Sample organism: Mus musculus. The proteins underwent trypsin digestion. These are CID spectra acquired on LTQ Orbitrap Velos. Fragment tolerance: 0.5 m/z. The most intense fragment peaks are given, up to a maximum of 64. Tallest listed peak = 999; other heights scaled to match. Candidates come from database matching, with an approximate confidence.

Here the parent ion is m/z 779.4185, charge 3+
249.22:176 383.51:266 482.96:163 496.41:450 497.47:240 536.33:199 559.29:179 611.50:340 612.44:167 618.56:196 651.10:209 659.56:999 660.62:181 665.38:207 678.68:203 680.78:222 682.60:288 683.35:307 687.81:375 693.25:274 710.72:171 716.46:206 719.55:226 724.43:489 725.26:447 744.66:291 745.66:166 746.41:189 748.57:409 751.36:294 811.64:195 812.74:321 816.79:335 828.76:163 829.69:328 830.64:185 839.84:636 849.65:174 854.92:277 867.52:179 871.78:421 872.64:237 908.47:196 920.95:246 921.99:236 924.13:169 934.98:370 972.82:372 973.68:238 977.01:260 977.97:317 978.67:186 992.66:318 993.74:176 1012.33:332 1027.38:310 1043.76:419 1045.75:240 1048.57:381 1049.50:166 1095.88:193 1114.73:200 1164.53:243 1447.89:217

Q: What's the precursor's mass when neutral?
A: M = (m/z − 1.00728) × 3 = 2335.234 Da.

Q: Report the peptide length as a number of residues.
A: A total of 21 residues.

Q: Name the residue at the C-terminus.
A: K, that is, lysine.

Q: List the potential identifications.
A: TPLDLAAFYGDAETVLYLVEK(+8)
Probability correct: 99%

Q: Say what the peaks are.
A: 383.51 is y3+ | 496.41 is y4+ | 611.50 is b6+ | 612.44 is b6+ isotope | 618.56 is b12++ | 659.56 is y5+ | 660.62 is y5+ isotope | 682.60 is b7+ | 724.43 is b14-H2O++ | 811.64 is b8-H2O+ | 829.69 is b8+ | 830.64 is b8+ isotope | 839.84 is b16++ | 871.78 is y7+ | 872.64 is y7+ isotope | 972.82 is y8+ | 973.68 is y8+ isotope | 977.97 is b18++ | 992.66 is b9+ | 993.74 is b9+ isotope | 1027.38 is b19++ | 1447.89 is b14-H2O+

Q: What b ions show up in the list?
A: b6, b7, b8, b9, b12, b16, b18 and b19.

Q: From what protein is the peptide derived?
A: Protein TANC1 (Tanc1, Q0VGY8), residues 1210 to 1230.

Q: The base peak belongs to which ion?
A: m/z: 659.56 | Ion: y5+ | Description: the last 5 residues (YLVEK), charge 1+